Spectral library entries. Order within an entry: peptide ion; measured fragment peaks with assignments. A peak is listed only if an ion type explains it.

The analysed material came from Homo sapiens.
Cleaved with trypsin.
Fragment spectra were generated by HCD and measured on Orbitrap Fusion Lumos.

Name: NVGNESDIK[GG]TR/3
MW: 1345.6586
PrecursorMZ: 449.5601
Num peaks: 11
172.072 179 internal-GN
175.119 311 y1+
186.123 999 a2+
214.119 169 b2+
276.167 617 y2+
417.225 178 y6++
518.306 734 y3+
631.389 308 y4+
746.414 522 y5+
833.449 631 y6+
962.494 230 y7+
Confidence in the match: 0.99

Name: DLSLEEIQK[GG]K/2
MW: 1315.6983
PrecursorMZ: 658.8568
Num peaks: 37
129.102 78 y1-H2O+
147.113 86 y1+
201.123 991 a2+
215.139 54 internal-LE-CO
229.118 407 b2+
243.134 80 internal-LE
259.091 48 internal-EE
298.140 376 b3-H2O+
316.150 380 b3+
330.167 52 internal-SLE
372.178 36 internal-LEE
389.251 241 y2+
411.224 125 b4-H2O+
429.238 35 b4+
444.742 47 y6++
459.210 57 internal-SLEE
484.287 42 internal-IQK[GG]
499.295 78 y3-H2O+
500.283 128 y3-NH3+
517.309 211 y3+
536.288 35 y8-NH3++
544.803 124 y8++
558.273 40 b5+
613.333 43 internal-EIQK[GG]
630.391 319 y4+
687.317 68 b6+
741.422 64 y5-H2O+
742.398 48 y5-NH3+
759.433 535 y5+
870.465 161 y6-H2O+
871.457 97 y6-NH3+
888.475 999 y6+
1001.558 374 y7+
1070.571 44 y8-H2O+
1071.583 44 y8-H2O+ 13C
1088.589 608 y8+
1153.568 33 b9-NH3+
Confidence in the match: 0.98